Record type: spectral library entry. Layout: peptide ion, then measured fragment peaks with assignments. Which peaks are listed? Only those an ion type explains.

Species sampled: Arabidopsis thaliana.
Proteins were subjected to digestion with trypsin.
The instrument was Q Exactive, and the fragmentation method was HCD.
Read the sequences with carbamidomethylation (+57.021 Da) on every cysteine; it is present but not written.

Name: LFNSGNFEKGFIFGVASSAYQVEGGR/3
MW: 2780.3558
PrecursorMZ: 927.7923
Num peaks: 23
205.098 7 int(GF)
233.165 29 a2
261.161 17 b2
289.162 26 y3
292.130 8 int(YQ)
304.165 7 int(FGV)
315.167 12 int(EKG)
418.206 21 y4
446.277 6 int(KGFI)
517.273 25 y5
645.334 29 y6
808.395 69 y7
879.429 49 y8
966.469 52 y9
1053.494 99 y10
1094.518 11 b10
1124.537 100 y11
1224.573 9 b11-NH3
1241.607 29 b11
1280.628 43 y13
1354.682 12 b12
1355.684 14 b12 13C
1427.683 25 y14
Posterior probability: 99%

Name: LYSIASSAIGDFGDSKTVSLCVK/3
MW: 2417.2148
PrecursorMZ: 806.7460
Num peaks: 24
173.130 23 int(SI-CO)
201.124 25 int(SI)
216.135 10 int(SK)
246.182 15 y2
249.160 100 a2
277.156 38 b2
346.179 51 b3-H2O
364.191 34 b3
406.210 22 y3
519.301 15 y4
606.332 28 y5
670.843 18 y12^2
756.873 29 y14^2
813.415 26 y15^2
813.924 29 y15^2 13C
934.522 18 y8
935.973 30 y18^2
971.484 56 y19^2
1021.571 26 y9
1071.551 29 y21^2
1193.636 28 y11
1340.691 19 y12
1512.748 41 y14
1513.741 52 y14 13C
Posterior probability: 99%

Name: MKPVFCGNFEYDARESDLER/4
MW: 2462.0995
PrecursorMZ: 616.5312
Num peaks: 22
175.119 28 y1
197.129 22 int(PV)
260.143 11 b2
308.106 8 int(FC)
344.196 13 int(PVF)
417.246 42 y3
488.247 100 y8^2
545.760 20 y9^2
619.302 9 y5
627.291 72 y10^2
682.808 13 y11-H2O^2
691.814 48 y11^2
748.346 17 y6
765.346 44 y12^2
813.857 7 y13-NH3^2
822.367 17 y13^2
842.374 18 y14-NH3^2
850.878 33 y14^2
930.895 9 y15^2
931.400 13 y15^2 13C
934.421 9 b8
1004.432 26 y16^2
Posterior probability: 99%